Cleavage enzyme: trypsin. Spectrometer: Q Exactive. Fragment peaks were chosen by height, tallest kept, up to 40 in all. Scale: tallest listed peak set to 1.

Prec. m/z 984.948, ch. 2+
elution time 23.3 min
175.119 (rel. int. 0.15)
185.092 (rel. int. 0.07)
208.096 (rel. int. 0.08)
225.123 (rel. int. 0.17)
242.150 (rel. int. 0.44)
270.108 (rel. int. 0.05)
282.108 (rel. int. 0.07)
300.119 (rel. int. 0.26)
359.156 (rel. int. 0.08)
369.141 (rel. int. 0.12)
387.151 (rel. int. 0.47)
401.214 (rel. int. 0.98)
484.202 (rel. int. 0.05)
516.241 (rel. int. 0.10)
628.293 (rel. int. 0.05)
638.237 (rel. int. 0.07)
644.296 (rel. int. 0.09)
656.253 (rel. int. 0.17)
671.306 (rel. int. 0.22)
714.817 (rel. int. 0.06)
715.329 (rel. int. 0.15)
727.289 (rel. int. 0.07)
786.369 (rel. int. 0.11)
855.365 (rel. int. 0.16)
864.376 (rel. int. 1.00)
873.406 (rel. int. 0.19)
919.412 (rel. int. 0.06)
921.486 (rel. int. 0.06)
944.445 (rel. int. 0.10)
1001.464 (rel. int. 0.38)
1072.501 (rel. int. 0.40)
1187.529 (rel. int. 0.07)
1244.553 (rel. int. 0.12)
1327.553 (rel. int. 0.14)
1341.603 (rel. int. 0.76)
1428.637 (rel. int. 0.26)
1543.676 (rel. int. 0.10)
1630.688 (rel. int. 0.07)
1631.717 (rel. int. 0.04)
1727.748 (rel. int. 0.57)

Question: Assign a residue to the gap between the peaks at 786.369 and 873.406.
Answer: A gap of 87.037 fits serine (S), residue mass 87.032.

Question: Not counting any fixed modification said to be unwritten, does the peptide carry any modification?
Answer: No, there is none to report.

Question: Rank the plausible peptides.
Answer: IQPSDSPGDAGASAAQDPER
Estimated probability: 99%
Not ruled out: -

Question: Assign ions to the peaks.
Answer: 175.12 = y1 | 185.09 = internal-PS | 225.12 = b2-NH3 | 242.15 = b2 | 270.11 = internal-PGD | 282.11 = internal-PSD-H2O | 300.12 = internal-PSD | 387.15 = internal-PSDS | 401.21 = y3 | 484.20 = internal-PSDSP | 516.24 = y4 | 628.29 = b6 | 644.30 = y5 | 671.31 = y14(2+) | 714.82 = y15(2+) | 786.37 = y7 | 855.37 = y18-H2O(2+) | 864.38 = y18(2+) | 873.41 = y8 | 944.45 = y9 | 1001.46 = y10 | 1072.50 = y11 | 1187.53 = y12 | 1244.55 = y13 | 1341.60 = y14 | 1428.64 = y15 | 1630.69 = y17 | 1727.75 = y18

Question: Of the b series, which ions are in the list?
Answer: b2 and b6.